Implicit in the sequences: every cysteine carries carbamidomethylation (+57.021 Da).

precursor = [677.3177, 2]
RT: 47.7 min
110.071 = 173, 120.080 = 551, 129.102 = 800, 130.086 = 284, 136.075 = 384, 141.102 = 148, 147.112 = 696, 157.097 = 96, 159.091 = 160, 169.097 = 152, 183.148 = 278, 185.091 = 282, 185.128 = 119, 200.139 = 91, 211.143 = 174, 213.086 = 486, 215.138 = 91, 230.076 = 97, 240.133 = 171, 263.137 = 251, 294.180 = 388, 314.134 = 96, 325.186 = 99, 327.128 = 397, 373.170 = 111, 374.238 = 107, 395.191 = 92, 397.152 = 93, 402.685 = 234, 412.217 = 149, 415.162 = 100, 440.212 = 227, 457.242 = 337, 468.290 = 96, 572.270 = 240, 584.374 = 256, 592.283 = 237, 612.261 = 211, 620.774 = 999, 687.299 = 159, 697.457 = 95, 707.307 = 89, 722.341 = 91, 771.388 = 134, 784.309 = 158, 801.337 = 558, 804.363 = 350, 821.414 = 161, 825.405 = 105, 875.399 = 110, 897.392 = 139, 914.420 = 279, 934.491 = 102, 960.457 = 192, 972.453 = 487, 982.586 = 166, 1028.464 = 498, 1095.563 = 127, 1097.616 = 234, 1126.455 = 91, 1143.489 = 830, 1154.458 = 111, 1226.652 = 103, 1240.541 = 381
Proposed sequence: LPDNLNDDYFK (0.99)
Modified residues: none | Theoretical neutral mass: 1352.6248 Da | Residues the ladder does not order: none
Assigned peaks: y10 2+ 620.774; y9 1143.489; y1-H2O 129.102; y1 147.112; y6 801.337; immonium F 120.080; y8 1028.464; PD internal 213.086; PDN internal 327.128; y2 294.180; immonium Y 136.075; y10 1240.541; y3 457.242; y1-NH3 130.086; PD-CO internal 185.091; y7 914.420; a2 183.148; y4 572.270; b4 440.212; y10-NH3 2+ 612.261; b2 211.143; y5 687.299; y6-NH3 784.309; a4 412.217; b8 897.392; DN internal 230.076; y9-NH3 1126.455

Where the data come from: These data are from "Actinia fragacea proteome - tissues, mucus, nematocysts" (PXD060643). organism=Actinia fragacea. Recorded for this sample: extract: SDT buffer protein extract, trypsin digest. Proteolytic enzyme: trypsin. How were the spectra acquired? On Q Exactive HF, using HCD.